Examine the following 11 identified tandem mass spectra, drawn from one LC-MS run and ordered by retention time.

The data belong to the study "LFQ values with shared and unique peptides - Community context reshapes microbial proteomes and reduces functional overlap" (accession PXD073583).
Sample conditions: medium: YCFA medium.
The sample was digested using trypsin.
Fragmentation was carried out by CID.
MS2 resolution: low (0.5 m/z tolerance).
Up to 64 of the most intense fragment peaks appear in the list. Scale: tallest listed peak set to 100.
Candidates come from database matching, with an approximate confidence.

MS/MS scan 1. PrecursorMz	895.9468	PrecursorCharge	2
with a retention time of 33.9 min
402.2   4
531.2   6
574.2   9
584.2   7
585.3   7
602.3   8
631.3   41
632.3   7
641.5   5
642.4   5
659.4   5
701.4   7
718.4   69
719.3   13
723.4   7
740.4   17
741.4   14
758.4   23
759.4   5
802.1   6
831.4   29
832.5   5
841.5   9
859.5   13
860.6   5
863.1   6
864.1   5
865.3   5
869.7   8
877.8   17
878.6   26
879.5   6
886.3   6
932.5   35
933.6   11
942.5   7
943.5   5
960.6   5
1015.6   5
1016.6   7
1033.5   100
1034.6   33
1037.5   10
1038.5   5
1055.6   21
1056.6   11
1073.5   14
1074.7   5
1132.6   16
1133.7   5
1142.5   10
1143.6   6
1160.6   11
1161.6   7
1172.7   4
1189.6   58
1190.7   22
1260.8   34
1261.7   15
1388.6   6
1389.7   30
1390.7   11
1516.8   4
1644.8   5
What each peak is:
- 631.3: y6
- 718.4: y7
- 831.4: y8
- 932.5: y9
- 1033.5: y10
- 1132.6: y11
- 1189.6: y12
- 1260.8: y13
- 1389.7: y14
- 802.1: y16^2+
- 402.2: b4
- 531.2: b5
- 602.3: b6
- 659.4: b7
- 758.4: b8
- 859.5: b9
- 960.6: b10
- 1073.5: b11
- 1160.6: b12
- 1388.6: b15
- 1516.8: b16
- 1644.8: b17
- 701.4: y7-NH3
- 1015.6: y10-H2O
- 1016.6: y10-NH3
- 1172.7: y12-NH3
- 584.2: b6-H2O
- 740.4: b8-H2O
- 841.5: b9-H2O
- 942.5: b10-H2O
- 1055.6: b11-H2O
- 1142.5: b12-H2O
- 574.2: y5 or a6
- 632.3: y6 iso1
- 719.3: y7 iso1
- 759.4: b8 iso1
- 832.5: y8 iso1
- 860.6: b9 iso1
- 933.6: y9 iso1
- 1034.6: y10 iso1
- 1074.7: b11 iso1
- 1133.7: y11 iso1
- 1161.6: b12 iso1
- 1190.7: y12 iso1
- 1261.7: y13 iso1
- 1390.7: y14 iso1
Top candidate: TSNVEAGVTTLSGGNQQK, 99%

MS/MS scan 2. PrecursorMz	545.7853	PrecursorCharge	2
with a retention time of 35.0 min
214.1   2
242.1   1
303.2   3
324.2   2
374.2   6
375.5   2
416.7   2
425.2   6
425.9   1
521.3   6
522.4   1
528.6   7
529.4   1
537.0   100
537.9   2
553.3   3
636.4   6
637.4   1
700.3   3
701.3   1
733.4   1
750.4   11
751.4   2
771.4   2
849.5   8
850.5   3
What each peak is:
- 303.2: y2
- 374.2: y3
- 521.3: y4
- 636.4: y5
- 750.4: y6
- 849.5: y7
- 425.2: y7^2+
- 324.2: b3-NH3
- 553.3: b5-NH3
- 700.3: b6-NH3
- 771.4: b7-NH3
- 537.0: parent-H2O^2+
- 522.4: y4 iso1
- 637.4: y5 iso1
- 701.3: b6-NH3 iso1
- 751.4: y6 iso1
- 850.5: y7 iso1
Top candidate: QIVNDFAQR, 99%

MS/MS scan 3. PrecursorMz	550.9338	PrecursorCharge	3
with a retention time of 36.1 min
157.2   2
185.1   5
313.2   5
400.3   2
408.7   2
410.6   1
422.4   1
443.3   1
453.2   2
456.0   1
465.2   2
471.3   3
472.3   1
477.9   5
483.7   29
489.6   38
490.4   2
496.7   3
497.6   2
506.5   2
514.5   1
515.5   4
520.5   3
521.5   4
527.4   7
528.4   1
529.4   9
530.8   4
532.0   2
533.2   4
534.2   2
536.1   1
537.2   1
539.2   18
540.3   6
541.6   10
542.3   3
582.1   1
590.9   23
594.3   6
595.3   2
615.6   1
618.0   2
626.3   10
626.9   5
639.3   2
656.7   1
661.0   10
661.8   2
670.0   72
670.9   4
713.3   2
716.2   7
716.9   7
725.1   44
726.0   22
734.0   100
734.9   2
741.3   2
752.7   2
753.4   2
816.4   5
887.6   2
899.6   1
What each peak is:
- 594.3: y6
- 496.7: y9^2+
- 590.9: y11^2+
- 626.3: y12^2+
- 670.0: y13^2+
- 734.0: y14^2+
- 489.6: y14^3+
- 185.1: b2
- 313.2: b3
- 471.3: b5
- 529.4: b10^2+
- 661.0: y13-H2O^2+
- 725.1: y14-H2O^2+
- 483.7: y14-H2O^3+
- 595.3: y6 iso1
Top candidate: ALQSATSHNFGDGFAK, 99%

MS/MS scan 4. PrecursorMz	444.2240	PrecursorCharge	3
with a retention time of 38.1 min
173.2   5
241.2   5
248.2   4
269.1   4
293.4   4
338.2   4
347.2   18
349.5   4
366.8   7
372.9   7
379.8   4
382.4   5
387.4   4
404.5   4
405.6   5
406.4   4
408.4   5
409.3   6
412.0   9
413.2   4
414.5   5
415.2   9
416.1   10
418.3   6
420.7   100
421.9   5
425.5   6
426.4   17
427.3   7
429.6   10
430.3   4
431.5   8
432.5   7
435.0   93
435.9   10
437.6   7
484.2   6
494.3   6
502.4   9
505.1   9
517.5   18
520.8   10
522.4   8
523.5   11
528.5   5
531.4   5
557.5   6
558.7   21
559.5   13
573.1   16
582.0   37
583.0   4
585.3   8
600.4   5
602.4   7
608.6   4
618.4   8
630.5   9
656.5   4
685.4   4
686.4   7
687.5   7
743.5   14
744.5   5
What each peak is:
- 413.2: y3
- 585.3: y5
- 517.5: y9^2+
- 582.0: y10^2+
- 630.5: y11^2+
- 420.7: y11^3+
- 502.4: b5
- 415.2: y7^2+ or b8-H2O^2+
Top candidate: APEGFMITAHTR, 90%

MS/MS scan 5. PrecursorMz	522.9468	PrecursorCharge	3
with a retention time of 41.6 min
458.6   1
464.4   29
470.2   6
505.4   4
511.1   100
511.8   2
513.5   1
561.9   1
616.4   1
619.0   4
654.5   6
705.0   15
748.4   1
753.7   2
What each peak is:
- 654.5: y13^2+
- 705.0: y14^2+
- 464.4: y14-H2O^3+
Top candidate: ASTANAIHNAGDLLAK, 90%

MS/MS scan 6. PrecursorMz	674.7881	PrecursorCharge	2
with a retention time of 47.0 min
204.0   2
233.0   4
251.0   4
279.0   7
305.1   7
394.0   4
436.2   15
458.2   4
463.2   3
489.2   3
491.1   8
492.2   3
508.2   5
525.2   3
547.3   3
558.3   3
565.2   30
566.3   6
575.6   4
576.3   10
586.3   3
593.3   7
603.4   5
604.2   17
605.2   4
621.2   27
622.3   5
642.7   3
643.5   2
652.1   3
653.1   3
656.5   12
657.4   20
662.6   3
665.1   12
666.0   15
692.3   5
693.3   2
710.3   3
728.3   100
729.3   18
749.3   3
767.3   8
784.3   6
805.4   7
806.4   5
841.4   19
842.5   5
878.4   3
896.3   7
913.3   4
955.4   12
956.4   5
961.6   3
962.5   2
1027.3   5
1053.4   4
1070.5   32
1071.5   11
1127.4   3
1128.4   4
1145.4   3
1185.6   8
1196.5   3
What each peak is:
- 204.0: y2
- 305.1: y3
- 436.2: y4
- 565.2: y5
- 728.3: y6
- 841.4: y7
- 955.4: y8
- 1070.5: y9
- 1185.6: y10
- 279.0: b2
- 394.0: b3
- 508.2: b4
- 621.2: b5
- 784.3: b6
- 913.3: b7
- 1145.4: b9
- 547.3: y5-H2O
- 710.3: y6-H2O
- 1053.4: y9-NH3
- 491.1: b4-NH3
- 604.2: b5-NH3
- 767.3: b6-NH3
- 896.3: b7-NH3
- 1027.3: b8-NH3
- 1127.4: b9-H2O
- 1128.4: b9-NH3
- 251.0: a2
- 666.0: parent-H2O^2+
- 492.2: b4-NH3 iso1
- 566.3: y5 iso1
- 605.2: b5-NH3 iso1
- 622.3: b5 iso1
- 729.3: y6 iso1
- 842.5: y7 iso1
- 956.4: y8 iso1
- 1071.5: y9 iso1
Top candidate: YDDNLYEMTGK, 99%

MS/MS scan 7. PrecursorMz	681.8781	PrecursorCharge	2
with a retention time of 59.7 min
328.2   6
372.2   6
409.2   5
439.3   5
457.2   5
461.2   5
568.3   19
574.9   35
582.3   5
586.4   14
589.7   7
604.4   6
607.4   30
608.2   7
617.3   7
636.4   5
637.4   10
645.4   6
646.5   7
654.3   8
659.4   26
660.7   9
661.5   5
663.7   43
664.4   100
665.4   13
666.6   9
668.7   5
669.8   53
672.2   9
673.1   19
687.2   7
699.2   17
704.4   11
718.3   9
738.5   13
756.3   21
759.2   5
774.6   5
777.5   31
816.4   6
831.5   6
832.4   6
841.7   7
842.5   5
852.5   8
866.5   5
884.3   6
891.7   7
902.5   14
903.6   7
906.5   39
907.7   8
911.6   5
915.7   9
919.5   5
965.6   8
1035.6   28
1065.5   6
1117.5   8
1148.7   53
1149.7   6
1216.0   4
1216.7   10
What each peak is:
- 409.2: y3
- 607.4: y5
- 664.4: y6
- 777.5: y7
- 906.5: y8
- 1035.6: y9
- 1148.7: y10
- 574.9: y10^2+
- 328.2: b3
- 457.2: b4
- 586.4: b5
- 756.3: b7
- 1117.5: b10
- 1216.7: b11
- 646.5: y6-H2O
- 439.3: b4-H2O
- 568.3: b5-H2O
- 738.5: b7-H2O
- 673.1: parent-H2O^2+
- 608.2: y5 iso1
- 665.4: y6 iso1
- 1149.7: y10 iso1
Top candidate: TILEELGPTYVK, 99%

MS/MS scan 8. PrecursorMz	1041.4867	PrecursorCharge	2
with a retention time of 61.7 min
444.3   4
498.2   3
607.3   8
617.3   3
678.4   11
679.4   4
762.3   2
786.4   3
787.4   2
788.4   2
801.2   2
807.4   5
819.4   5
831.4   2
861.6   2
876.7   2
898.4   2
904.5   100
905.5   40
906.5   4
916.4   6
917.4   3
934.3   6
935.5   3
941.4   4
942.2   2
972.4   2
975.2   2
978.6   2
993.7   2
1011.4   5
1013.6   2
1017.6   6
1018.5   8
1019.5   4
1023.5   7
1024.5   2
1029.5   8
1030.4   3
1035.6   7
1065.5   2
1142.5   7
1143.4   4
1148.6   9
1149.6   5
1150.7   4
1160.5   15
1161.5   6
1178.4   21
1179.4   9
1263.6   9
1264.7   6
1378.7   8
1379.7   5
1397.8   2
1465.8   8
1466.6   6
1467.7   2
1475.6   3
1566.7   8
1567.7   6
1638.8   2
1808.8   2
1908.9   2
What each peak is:
- 444.3: y4
- 607.3: y5
- 678.4: y6
- 807.4: y7
- 904.5: y8
- 1035.6: y9
- 1148.6: y10
- 1263.6: y11
- 1378.7: y12
- 1465.8: y13
- 1566.7: y14
- 941.4: y17^2+
- 617.3: b6
- 819.4: b8
- 934.3: b9
- 1178.4: b11
- 1475.6: b14
- 1638.8: b15
- 1808.8: b17
- 1017.6: y9-H2O
- 1018.5: y9-NH3
- 498.2: b5-H2O
- 801.2: b8-H2O
- 916.4: b9-H2O
- 1029.5: b10-H2O
- 1160.5: b11-H2O
- 679.4: y6 iso1
- 905.5: y8 iso1
- 917.4: b9-H2O iso1
- 935.5: b9 iso1
- 1149.6: y10 iso1
- 1179.4: b11 iso1
- 1264.7: y11 iso1
- 1379.7: y12 iso1
- 1466.6: y13 iso1
- 1567.7: y14 iso1
Top candidate: LSEGETSDDIMPEAYAVVR, 99%

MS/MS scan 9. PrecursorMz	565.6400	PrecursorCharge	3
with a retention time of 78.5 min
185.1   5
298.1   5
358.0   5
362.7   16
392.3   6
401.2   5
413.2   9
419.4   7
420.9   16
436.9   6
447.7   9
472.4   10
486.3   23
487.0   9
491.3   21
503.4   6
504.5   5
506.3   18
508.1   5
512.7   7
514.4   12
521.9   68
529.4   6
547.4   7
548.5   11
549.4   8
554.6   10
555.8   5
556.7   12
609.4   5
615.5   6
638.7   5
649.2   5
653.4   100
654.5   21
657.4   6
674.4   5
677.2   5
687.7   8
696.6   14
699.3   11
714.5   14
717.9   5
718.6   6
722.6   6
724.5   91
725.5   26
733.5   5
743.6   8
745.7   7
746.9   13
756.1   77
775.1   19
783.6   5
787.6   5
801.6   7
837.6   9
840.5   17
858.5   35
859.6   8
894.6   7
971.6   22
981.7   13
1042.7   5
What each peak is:
- 506.3: y4
- 653.4: y5
- 724.5: y6
- 837.6: y7
- 419.4: y7^2+
- 894.6: y8
- 447.7: y8^2+
- 981.7: y9
- 491.3: y9^2+
- 699.3: y13^2+
- 756.1: y14^2+
- 185.1: b2
- 298.1: b3
- 413.2: b4
- 514.4: b5
- 615.5: b6
- 714.5: b7
- 801.6: b8
- 401.2: b8^2+
- 858.5: b9
- 971.6: b10
- 486.3: b10^2+
- 1042.7: b11
- 521.9: b11^2+
- 718.6: b14^2+
- 775.1: b15^2+
- 392.3: b8-H2O^2+
- 840.5: b9-H2O
- 420.9: b9-H2O^2+
- 654.5: y5 iso1
- 725.5: y6 iso1
- 859.6: b9 iso1
Top candidate: ALLDTTVSGIAFDMLK, 99%

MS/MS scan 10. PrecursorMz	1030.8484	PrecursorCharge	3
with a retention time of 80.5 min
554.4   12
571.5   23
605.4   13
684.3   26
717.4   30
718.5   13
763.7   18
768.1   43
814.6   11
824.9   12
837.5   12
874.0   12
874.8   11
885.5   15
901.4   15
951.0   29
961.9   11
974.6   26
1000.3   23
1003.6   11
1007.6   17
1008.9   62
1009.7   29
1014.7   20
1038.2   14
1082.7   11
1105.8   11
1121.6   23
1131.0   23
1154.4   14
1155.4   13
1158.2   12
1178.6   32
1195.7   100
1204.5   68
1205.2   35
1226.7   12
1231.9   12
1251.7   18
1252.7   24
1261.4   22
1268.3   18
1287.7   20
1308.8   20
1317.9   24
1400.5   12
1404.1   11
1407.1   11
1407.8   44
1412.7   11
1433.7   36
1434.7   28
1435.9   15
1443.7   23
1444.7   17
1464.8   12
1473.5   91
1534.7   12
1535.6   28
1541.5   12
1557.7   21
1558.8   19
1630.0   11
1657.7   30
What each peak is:
- 1007.6: y8
- 1433.7: y12
- 717.4: y12^2+
- 1534.7: y13
- 768.1: y13^2+
- 824.9: y14^2+
- 874.0: y15^2+
- 1008.9: y18^2+
- 1204.5: y21^2+
- 684.3: b6
- 1443.7: b13
- 1657.7: b15
- 1407.1: b25^2+
- 951.0: y17-H2O^2+
- 1251.7: y22-H2O^2+
- 1434.7: y12 iso1
- 1444.7: b13 iso1
Top candidate: DNDILIFDEPTAVLTPSEIDELMQIMK, 90%

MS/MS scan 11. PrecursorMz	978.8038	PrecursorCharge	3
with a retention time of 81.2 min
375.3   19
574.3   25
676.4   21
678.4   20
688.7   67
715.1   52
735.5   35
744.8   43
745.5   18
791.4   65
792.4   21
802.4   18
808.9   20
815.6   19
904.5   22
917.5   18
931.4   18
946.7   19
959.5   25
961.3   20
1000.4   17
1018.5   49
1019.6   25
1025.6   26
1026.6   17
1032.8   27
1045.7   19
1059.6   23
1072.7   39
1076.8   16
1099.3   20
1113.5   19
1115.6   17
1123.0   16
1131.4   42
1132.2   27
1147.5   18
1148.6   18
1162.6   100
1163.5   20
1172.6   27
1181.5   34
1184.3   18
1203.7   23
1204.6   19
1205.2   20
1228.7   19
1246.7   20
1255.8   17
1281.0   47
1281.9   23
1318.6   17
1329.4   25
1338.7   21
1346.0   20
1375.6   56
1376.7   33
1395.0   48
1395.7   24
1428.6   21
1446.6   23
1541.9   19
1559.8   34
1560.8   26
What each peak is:
- 375.3: y3
- 676.4: y5
- 791.4: y6
- 904.5: y7
- 1203.7: y10
- 1318.6: y11
- 1375.6: y12
- 744.8: y13^2+
- 1131.4: y20^2+
- 1181.5: y21^2+
- 1346.0: y24^2+
- 574.3: b5
- 802.4: b7
- 931.4: b8
- 1246.7: b11
- 1446.6: b13
- 1559.8: b14
- 808.9: b15^2+
- 1072.7: b20^2+
- 1281.0: b23^2+
- 1395.0: b25^2+
- 1113.5: b10-H2O
- 715.1: b13-H2O^2+
- 959.5: y17^2+ or b18^2+
- 1000.4: b9-H2O or y8-H2O
- 1018.5: y8 or b9
- 1228.7: b11-H2O or y22-H2O^2+
- 792.4: y6 iso1
- 1204.6: y10 iso1
- 1376.7: y12 iso1
- 1560.8: b14 iso1
Top candidate: MITDIVEESIDTVIGDGQNIDDWDLK, 99%